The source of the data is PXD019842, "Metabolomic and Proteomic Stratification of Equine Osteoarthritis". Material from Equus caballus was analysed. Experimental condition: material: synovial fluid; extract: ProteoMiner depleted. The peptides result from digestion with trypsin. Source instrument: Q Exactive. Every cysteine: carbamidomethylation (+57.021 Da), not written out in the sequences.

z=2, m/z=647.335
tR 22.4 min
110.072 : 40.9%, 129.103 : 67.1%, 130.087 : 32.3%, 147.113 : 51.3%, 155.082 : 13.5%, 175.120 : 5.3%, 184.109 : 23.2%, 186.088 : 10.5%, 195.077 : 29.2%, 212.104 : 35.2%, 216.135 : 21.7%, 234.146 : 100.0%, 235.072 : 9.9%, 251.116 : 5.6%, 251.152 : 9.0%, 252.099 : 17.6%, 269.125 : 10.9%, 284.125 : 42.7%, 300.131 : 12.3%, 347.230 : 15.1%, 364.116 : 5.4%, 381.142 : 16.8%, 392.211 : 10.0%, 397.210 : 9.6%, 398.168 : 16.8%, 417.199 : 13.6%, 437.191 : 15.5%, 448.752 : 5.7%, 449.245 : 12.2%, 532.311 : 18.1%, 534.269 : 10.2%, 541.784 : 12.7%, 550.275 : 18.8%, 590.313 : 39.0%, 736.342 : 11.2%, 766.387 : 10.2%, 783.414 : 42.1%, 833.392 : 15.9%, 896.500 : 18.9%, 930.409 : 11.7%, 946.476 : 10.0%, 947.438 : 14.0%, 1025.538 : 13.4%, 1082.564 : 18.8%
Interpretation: NPGELHNGQISK (prob. 99%)
Mods: none
Matched intensity: 89%
Cleavages seen: 9 of 11
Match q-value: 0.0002
Measured neutral mass: 1292.655 Da
Stretches of unproven order: H6-N7, G8-Q9
Assignments: 110.07 [imm. H], 129.10 [y1-18], 130.09 [y1-17], 147.11 [y1], 155.08 [PG internal], 184.11 [a2], 186.09 [GQ internal], 195.08 [b2-17], 212.10 [b2], 216.14 [y2-18], 234.15 [y2], 251.12 [b3-18], 251.15 [LH internal], 252.10 [b3-17], 269.13 [b3], 284.13 [PGE internal], 300.13 [NGQ internal], 347.23 [y3], 381.14 [b4-17], 392.21 [y7^2], 397.21 [PGEL internal], 398.17 [b4], 437.19 [HNGQ internal], 448.75 [y8^2], 532.31 [y5], 534.27 [PGELH internal], 541.78 [y10^2], 590.31 [y11^2], 766.39 [y7-17], 783.41 [y7], 896.50 [y8], 930.41 [b9-17], 947.44 [b9], 1025.54 [y9], 1082.56 [y10]